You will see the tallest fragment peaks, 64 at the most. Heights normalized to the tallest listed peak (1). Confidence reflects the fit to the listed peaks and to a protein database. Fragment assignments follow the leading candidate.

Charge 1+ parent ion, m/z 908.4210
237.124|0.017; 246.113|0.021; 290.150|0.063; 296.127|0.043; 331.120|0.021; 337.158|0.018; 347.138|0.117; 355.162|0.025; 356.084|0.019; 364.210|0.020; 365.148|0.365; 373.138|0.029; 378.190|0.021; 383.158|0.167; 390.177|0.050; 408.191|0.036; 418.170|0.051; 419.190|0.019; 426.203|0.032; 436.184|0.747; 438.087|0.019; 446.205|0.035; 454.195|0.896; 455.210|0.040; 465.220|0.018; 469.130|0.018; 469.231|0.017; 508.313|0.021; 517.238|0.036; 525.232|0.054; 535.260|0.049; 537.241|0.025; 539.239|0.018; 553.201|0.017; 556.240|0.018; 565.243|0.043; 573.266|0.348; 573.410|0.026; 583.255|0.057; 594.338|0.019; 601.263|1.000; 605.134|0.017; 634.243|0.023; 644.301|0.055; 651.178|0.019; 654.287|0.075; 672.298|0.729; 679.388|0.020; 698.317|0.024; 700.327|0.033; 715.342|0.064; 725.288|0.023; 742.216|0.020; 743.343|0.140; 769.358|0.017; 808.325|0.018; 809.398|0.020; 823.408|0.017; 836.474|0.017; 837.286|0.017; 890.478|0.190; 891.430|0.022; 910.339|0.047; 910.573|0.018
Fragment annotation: 237.124 [y2], 700.327 [y7], 296.127 [b3], 383.158 [b4], 454.195 [b5], 601.263 [b6], 672.298 [b7], 743.343 [b8], 290.150 [y3-H2O], 365.148 [b4-H2O], 436.184 [b5-H2O], 583.255 [b6-H2O], 654.287 [b7-H2O], 355.162 [a4], 426.203 [a5], 573.266 [a6], 644.301 [a7], 715.342 [a8], 246.113 [int SSA]
Likeliest peptide: (pyro)-QPSSAFAAF (very strong, 99%)
PTMs: cyclisation to pyroglutamate on the N-terminus
Formula: C43H57N9O13
Calculated mass: 907.4076 Da
Explained intensity: 78%
Protein match: Complement C3 (C3, P01024)
Location: 1061-1069
Protein's organism: Homo sapiens
Residues the ladder does not order: Q1-P2

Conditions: The sample originates from Homo sapiens. Conditions of this sample: material: pancreatic islets; clinical group: non-diabetic donor; treatment: none (untreated); extract: HLA class I-bound peptides (W6/32 immunoprecipitation). Data were acquired on peptides that had not been treated with a protease. Mass spectrometer: timsTOF SCP.